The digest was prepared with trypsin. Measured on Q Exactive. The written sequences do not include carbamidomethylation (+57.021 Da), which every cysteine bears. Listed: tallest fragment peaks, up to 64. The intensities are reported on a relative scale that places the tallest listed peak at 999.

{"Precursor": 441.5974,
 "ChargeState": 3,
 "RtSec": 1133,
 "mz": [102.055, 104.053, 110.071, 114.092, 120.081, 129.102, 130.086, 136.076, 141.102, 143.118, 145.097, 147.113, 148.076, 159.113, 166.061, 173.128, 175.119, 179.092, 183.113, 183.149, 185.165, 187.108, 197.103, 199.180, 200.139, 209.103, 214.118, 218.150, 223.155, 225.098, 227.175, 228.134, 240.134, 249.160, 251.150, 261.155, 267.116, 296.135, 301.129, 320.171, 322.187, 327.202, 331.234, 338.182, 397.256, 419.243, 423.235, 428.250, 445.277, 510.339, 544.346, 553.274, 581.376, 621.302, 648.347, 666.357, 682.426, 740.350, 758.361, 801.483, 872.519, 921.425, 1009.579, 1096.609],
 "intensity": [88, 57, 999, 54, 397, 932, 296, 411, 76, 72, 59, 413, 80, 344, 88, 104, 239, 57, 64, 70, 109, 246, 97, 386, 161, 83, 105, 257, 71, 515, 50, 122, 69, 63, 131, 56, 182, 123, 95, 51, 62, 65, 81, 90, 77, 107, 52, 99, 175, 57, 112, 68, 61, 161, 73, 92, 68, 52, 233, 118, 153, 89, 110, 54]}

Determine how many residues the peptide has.
It contains 13 residues.

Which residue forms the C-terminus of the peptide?
Lysine, i.e. K.

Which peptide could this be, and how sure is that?
LISHAGSLVNLAK
Chance of being right: 0.99

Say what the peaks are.
imm(H) at 110.071, y1-H2O+ at 129.102, y1+ at 147.113, a2+ at 199.180, y1-NH3+ at 130.086, y2+ at 218.150, y4+ at 445.277, y2-H2O+ at 200.139, y9+ at 872.519, int. SHA at 296.135, y8+ at 801.483, y5+ at 544.346, y10+ at 1009.579, y4-NH3+ at 428.250, b7+ at 666.357, int. ISH at 338.182, y3+ at 331.234, b7-H2O+ at 648.347, int. LVN at 327.202, y11+ at 1096.609, int. ISH-H2O at 320.171, b2+ at 227.175
Likely co-fragmented peptide: VSVIYHSDMIR [z=3] - y1+ at 175.119, b2+ at 187.108, y3+ at 419.243, y5+ at 621.302, y6+ at 758.361, y7+ at 921.425